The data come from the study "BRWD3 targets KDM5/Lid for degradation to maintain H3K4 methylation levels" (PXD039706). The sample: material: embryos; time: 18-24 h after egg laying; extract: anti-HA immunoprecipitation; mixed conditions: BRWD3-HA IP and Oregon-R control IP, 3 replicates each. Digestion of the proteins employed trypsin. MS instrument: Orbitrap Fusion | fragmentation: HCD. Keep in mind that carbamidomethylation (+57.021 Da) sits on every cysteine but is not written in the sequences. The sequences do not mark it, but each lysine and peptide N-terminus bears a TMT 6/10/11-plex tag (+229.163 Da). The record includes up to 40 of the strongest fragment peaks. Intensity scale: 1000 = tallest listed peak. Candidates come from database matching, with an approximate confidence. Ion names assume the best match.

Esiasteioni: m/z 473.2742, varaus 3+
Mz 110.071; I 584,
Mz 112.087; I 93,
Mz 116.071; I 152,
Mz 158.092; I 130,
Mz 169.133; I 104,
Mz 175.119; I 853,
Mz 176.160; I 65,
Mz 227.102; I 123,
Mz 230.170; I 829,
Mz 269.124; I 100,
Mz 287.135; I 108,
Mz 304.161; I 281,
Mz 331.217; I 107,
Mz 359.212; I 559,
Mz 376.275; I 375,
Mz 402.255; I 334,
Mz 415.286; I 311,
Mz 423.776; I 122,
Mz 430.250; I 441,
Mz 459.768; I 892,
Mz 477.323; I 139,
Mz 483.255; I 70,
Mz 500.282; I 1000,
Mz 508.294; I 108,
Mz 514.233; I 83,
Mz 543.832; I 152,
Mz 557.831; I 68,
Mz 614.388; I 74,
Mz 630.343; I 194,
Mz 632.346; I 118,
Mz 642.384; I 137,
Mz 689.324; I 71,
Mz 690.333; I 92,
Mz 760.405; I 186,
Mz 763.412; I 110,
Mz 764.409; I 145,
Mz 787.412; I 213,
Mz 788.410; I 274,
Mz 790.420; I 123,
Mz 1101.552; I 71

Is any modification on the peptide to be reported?
Negative.

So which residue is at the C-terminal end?
Arginine (R).

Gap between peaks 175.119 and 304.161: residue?
They sit 129.042 apart, and that matches glutamate (E) (residue mass 129.043).

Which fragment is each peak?
mz,ion
112.087,immonium R-NH3
158.092,y1-NH3
175.119,y1
230.170,intact tag
287.135,y2-NH3
304.161,y2
402.255,b3++
459.768,b4++
483.255,y4-NH3
500.282,y4
508.294,b5++
557.831,b6++

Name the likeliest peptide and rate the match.
SEKDPVER - firm, 99%

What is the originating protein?
Kinesin-like protein unc-104 (unc-104, A1ZAJ2), residues 1571 to 1578.

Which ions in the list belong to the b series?
b3, b4, b5 and b6.

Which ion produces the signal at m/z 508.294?
For m/z 508.294, the assignment is b5++: the first 5 residues (SEKDP), charge 2+.

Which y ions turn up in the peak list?
y1, y2 and y4.